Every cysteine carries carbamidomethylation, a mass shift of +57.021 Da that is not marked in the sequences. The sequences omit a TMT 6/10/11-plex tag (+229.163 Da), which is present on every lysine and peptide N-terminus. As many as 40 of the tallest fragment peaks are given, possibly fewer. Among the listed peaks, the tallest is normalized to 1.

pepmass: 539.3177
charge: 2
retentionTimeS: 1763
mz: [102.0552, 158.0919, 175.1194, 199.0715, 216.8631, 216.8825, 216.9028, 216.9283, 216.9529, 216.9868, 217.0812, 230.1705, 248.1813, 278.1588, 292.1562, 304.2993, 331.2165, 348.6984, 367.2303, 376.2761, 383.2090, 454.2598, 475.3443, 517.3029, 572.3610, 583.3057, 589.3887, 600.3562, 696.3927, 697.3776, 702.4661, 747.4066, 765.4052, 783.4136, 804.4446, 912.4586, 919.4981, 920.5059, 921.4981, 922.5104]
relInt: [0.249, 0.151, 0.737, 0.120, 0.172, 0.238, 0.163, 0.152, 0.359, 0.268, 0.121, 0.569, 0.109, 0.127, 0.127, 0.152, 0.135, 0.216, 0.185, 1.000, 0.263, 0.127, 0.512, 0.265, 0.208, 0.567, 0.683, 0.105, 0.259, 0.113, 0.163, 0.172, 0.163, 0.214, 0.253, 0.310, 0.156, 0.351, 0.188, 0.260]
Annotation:
| m/z | ion |
|---|---|
| 158.0919 | y(1)-NH3 |
| 175.1194 | y(1) |
| 230.1705 | cleaved tag |
| 331.2165 | b(1) |
| 517.3029 | b(2) |
| 747.4066 | y(6) |
| 804.4446 | b(5) |
Matches:
1. TWVSTVR - 0.90
Molecular formula: C46[13C]4H81N12[15N]O13
Share of listed intensity explained: 21%
Bond coverage: 4 of 6
Protein's organism: Rattus norvegicus
Order taken from the database: V3-T5

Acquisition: The sample was sourced from Rattus norvegicus. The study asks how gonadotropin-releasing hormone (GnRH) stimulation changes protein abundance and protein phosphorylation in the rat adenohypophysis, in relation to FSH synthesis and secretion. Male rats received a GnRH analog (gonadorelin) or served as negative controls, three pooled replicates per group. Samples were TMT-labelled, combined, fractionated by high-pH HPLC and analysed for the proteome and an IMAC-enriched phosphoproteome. Sample details: material: adenohypophysis; multiplexed conditions: negative control and GnRH (gonadorelin) treated. Enzyme: trypsin. Peptides were fragmented with HCD and the spectra were recorded on Q Exactive HF.